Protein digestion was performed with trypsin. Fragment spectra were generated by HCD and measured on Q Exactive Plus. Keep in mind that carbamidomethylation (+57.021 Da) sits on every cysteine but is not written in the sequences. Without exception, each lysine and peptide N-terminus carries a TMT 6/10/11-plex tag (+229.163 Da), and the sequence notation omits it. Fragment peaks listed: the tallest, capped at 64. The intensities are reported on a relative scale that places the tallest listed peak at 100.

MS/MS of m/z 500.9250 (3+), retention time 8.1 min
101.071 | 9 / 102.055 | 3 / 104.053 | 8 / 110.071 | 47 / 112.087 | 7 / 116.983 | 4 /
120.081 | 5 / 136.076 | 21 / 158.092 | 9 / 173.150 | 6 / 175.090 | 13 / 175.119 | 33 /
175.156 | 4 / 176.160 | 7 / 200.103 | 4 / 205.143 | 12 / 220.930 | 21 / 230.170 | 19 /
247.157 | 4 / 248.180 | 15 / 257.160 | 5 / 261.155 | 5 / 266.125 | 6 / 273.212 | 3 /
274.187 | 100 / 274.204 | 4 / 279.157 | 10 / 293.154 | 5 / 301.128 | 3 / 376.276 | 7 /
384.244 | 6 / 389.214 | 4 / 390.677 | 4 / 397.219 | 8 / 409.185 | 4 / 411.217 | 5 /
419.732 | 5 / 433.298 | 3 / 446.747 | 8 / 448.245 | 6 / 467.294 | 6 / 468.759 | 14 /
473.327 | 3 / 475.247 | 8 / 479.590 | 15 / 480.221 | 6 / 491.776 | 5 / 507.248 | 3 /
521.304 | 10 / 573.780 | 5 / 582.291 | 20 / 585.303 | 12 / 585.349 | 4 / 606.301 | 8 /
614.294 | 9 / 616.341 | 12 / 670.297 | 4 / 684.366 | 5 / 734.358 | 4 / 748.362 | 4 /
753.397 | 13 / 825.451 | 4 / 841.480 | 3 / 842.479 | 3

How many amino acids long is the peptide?
Residue count: 10.

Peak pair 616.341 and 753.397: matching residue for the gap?
Taking the difference yields 137.056, in agreement with histidine (H), residue mass 137.059.

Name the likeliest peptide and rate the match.
AM[+15.9949]HYHQVDVR, 0.99

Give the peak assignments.
y2 274.187, immonium H 110.071, y1 175.119, immonium Y 136.076, whole tag 230.170, p-CH4SO^3 479.590, y6 753.397, y5 616.341, b3 585.303, b3-CH4SO 521.304, b8^2 614.294, immonium Q 101.071, y1-NH3 158.092, immonium M 104.053, immonium R-NH3 112.087, internal-HQVD 480.221, internal-HQ 266.125, b2 448.245, b2-CH4SO 384.244, y2-NH3 257.160, b3^2 293.154, b4-CH4SO 684.366, y3 389.214, b4 748.362, internal-HY 301.128, b6^2 507.248, a1 273.212

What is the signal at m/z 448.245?
That peak, m/z 448.245, is b2: the first 2 residues (AM), charge 1+.

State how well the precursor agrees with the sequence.
Taking 500.9242 as the calculated m/z, the error equals +1.7 ppm.